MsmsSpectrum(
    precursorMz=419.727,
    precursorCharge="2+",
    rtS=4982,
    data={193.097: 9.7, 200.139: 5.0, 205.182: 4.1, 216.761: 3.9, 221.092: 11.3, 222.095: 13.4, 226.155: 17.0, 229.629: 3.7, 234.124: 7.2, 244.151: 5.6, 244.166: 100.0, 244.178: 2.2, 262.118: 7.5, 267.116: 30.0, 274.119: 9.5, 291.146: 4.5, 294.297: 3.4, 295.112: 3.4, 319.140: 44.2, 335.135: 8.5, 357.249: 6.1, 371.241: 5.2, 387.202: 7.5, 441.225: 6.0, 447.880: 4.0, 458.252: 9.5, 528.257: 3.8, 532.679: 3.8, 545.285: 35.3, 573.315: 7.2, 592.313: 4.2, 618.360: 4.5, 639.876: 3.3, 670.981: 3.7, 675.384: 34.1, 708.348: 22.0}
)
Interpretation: YGNFLPK 99%
Modified residues: none
Chemical formula: C41H59N9O10
Cleavages seen: 5 of 6
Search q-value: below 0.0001
Protein's organism: Chlorobaculum tepidum
Peak assignments: 244.166 is y(2), 357.249 is y(3), 618.360 is y(5), 675.384 is y(6), 221.092 is b(2), 335.135 is b(3), 226.155 is y(2)-18, 244.151 is y(4)-17(2+), 193.097 is a(2), 319.140 is int. GNF

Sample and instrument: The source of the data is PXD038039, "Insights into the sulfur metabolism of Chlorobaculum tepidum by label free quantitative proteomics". Sample source (organism): Chlorobaculum tepidum TLS. Sample conditions: material: whole cell lysate; time: 40 hours post incubation. The protease here was trypsin. Frag. method: HCD.